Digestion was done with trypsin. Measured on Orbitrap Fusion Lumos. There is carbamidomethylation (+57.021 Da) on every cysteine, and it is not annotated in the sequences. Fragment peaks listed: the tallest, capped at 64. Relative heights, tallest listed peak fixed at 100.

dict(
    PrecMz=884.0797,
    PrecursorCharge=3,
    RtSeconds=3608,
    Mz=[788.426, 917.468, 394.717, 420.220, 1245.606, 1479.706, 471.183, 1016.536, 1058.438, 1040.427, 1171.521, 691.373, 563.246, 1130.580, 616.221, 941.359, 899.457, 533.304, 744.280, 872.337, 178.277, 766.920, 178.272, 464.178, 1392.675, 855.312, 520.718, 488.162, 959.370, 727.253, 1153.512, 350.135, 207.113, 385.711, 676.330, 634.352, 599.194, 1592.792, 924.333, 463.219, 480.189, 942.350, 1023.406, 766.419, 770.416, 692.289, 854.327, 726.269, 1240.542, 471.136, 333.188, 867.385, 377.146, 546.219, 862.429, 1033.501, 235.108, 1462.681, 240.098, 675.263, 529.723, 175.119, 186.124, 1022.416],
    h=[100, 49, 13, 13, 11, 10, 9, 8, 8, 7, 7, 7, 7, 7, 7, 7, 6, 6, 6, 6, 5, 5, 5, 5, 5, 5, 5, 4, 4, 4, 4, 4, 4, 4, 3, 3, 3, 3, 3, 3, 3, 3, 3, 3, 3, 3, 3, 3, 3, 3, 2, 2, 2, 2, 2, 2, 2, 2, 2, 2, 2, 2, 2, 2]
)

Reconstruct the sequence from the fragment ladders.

With a charge of 3+, the precursor at m/z 884.0797 amounts to 2649.217 Da as a neutral molecule.

y series, reading in from the C-terminus, initial value water plus a proton (19.018):
y1 175.119: +156.101 = R
y3 333.188: +158.069 = a gap (could be A + S, or G + T, in either order)
y4 420.220: +87.032 = S
y5 533.304: +113.084 = L/I
y6 634.352: +101.048 = T
y7 691.373: +57.021 = G
y8 788.426: +97.053 = P
y9 917.468: +129.042 = E
y10 1016.536: +99.068 = V
y11 1130.580: +114.044 = N
y12 1245.606: +115.026 = D
y13 1392.675: +147.069 = F
y14 1479.706: +87.031 = S
y15 1592.792: +113.086 = L/I
Subtract the last y ion from the whole peptide (MH+): 1057.43 = an unresolved gap

b ladder, starting at 1.007 for a proton, read from the N-terminus:
b? 488.162: +487.155 = an unresolved gap
b? 616.221: +128.059 = Q
b? 744.280: +128.059 = Q
b? 872.337: +128.057 = Q
b? 959.370: +87.033 = S
b? 1058.438: +99.068 = V
b? 1171.521: +113.083 = L/I

These singly charged ions give only part of the sequence: [487.155 Da]QQQSVLSFDNVEPGTLS[158.069 Da]R. Any L could be I.

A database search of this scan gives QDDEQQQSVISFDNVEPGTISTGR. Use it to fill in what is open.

QDDE accounts for the 487.155 gap (calc. 487.155).
TG accounts for the 158.069 gap (calc. 158.069).
The whole peptide comes to 2649.215 Da, against 2649.217 measured.

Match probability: 99%
Matched peaks:
175.12 → y1
207.11 → internal-SF-28
235.11 → internal-SF
333.19 → y3
350.14 → internal-SFD
377.15 → internal-FDN
385.71 → y8-18^2+
394.72 → y8^2+
420.22 → y4
463.22 → internal-ISFD
464.18 → internal-SFDN
471.14 → b4-17
488.16 → b4
533.30 → y5
599.19 → b5-17
616.22 → b5
634.35 → y6
691.37 → y7
726.27 → b6-18
727.25 → b6-17
744.28 → b6
770.42 → y8-18
788.43 → y8
854.33 → b7-18
855.31 → b7-17
872.34 → b7
899.46 → y9-18
917.47 → y9
941.36 → b8-18
942.35 → b8-17
959.37 → b8
1016.54 → y10
1040.43 → b9-18
1058.44 → b9
1130.58 → y11
1153.51 → b10-18
1171.52 → b10
1240.54 → b11-18
1245.61 → y12
1392.68 → y13
1462.68 → y14-17
1479.71 → y14
1592.79 → y15